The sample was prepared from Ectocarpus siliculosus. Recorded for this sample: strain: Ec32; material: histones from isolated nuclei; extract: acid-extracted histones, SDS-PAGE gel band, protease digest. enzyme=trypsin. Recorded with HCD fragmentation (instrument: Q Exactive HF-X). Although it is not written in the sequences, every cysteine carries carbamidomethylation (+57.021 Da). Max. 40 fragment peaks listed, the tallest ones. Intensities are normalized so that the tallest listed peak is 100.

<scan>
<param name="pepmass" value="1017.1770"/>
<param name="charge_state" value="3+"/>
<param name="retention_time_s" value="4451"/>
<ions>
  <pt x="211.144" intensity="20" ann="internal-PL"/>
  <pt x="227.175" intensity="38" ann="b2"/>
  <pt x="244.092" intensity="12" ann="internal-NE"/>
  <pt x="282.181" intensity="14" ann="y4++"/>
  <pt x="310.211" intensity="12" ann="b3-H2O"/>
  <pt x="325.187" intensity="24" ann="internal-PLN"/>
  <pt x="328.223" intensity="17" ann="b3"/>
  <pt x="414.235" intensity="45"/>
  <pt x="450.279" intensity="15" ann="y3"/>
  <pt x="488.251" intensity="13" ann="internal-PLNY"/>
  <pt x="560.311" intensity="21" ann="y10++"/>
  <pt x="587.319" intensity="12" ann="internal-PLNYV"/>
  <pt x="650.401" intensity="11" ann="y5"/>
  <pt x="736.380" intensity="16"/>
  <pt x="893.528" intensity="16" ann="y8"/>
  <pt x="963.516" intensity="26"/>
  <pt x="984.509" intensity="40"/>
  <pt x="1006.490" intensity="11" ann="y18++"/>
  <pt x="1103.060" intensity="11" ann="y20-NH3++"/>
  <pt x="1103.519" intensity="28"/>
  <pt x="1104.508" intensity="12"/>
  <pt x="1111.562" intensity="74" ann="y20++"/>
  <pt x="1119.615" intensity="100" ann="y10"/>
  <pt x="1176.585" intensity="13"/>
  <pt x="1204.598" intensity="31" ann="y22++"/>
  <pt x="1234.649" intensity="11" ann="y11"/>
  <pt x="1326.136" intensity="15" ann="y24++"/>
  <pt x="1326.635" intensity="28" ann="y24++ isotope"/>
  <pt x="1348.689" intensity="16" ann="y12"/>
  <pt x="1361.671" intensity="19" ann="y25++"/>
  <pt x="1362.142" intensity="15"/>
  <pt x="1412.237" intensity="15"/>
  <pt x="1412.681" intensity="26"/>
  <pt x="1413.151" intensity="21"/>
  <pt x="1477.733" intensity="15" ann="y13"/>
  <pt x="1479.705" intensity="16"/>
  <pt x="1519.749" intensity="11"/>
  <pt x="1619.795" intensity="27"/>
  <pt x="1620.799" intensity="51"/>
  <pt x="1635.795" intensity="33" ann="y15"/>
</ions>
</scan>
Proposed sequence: ILTANEGEPLNYVSAENDPEGSVSIFKR
Confidence: 0.99
Chemical formula: C133H209N35O47 | Calculated mass: 3048.5040 Da | Matched intensity: 62% | Bond coverage: 15 of 27 | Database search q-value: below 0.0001 | Species: Ectocarpus siliculosus